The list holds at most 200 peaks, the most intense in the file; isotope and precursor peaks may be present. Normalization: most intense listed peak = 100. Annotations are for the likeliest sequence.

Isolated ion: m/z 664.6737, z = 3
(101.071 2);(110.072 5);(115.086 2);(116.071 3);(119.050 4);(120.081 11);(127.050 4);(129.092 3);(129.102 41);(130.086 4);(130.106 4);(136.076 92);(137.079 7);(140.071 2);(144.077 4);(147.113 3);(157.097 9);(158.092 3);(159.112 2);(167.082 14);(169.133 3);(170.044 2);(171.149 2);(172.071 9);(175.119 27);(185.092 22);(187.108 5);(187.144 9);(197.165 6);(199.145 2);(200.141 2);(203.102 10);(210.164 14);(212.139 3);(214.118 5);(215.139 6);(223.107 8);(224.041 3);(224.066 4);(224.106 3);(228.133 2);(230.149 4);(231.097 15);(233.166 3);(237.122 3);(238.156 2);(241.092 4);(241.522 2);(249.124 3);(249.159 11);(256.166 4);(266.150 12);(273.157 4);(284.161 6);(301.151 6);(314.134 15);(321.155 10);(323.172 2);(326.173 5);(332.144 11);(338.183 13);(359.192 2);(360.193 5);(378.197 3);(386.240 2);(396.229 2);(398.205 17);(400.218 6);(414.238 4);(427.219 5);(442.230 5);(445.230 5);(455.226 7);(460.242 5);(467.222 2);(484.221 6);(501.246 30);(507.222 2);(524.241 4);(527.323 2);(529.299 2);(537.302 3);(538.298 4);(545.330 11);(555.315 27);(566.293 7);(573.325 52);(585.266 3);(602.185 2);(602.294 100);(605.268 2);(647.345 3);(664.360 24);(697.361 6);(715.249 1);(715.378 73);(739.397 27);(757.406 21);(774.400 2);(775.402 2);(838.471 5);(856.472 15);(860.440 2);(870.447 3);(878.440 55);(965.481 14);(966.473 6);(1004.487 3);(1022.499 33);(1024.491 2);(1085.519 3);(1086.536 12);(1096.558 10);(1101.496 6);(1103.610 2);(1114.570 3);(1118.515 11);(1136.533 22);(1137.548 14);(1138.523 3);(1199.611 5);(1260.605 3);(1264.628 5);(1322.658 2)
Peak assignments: y1 +R = 175.119, y2 +Y = 338.183, y3 +Y = 501.246, y4 +T = 602.294, y5 +L = 715.378, y6 +Y = 878.440, y7 +S = 965.481, y8 +G = 1022.499, y9 +N = 1136.533, y11 +SV = 1322.658, b2 +KT = 230.149, b3 +E = 359.192, b4 +T = 460.242, b5 +I = 573.325, b7 +PS = 757.406, b8 +V = 856.472, b11 +NGS = 1114.570, y1-NH3 = 158.092, y2-NH3 = 321.155, y3-NH3 = 484.221, y4-NH3 = 585.266, y5-H2O = 697.361, y6-H2O = 860.440, y8-H2O = 1004.487, y9-H2O = 1118.515, b2-H2O = 212.139, b4-H2O = 442.230, b5-H2O = 555.315, b7-H2O = 739.397, b8-H2O = 838.471, b11-H2O = 1096.558, b12-NH3 = 1260.605, a5 = 545.330, internal-NG-CO = 144.077, internal-PS-CO = 157.097, internal-SV-CO = 159.112, internal-PS-H2O = 167.082, internal-NG = 172.071, internal-PS = 185.092, internal-SV = 187.108, internal-TI-CO = 187.144, internal-TE-CO = 203.102, internal-VN = 214.118, internal-TI = 215.139, internal-TE = 231.097, internal-PSV-H2O = 266.150, internal-PSV = 284.161, internal-SVN = 301.151, internal-TET-H2O = 314.134, internal-TET = 332.144, internal-PSVN = 398.205, internal-TETI = 445.230, internal-PSVNG = 455.226, Imm-Y = 136.076, Imm-Y isotope = 137.079
Possible identities:
1. KTETIPSVNGSYLTYYR (almost certain, 99%)
PTMs: none
Calculated mass: 1991.0000 Da
Precursor mass error: -0.4 ppm
Intensity explained: 73%
Backbone bonds with an ion: 15 of 16
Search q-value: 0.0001
From protein: scyllo-inositol 2-dehydrogenase (NADP(+)) IolW (iolW, O32223)
Location: 299-315
Species: Bacillus subtilis

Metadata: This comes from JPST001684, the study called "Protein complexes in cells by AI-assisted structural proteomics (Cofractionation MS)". The sample comes from Bacillus subtilis subsp. subtilis str. 168. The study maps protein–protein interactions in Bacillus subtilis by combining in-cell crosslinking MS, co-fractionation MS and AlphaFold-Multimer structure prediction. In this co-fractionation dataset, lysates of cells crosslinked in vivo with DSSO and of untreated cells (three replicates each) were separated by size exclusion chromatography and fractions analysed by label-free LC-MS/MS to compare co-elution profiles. Recorded for this sample: strain: 168. Proteins were proteolysed with trypsin. What were the spectra measured on? Q Exactive.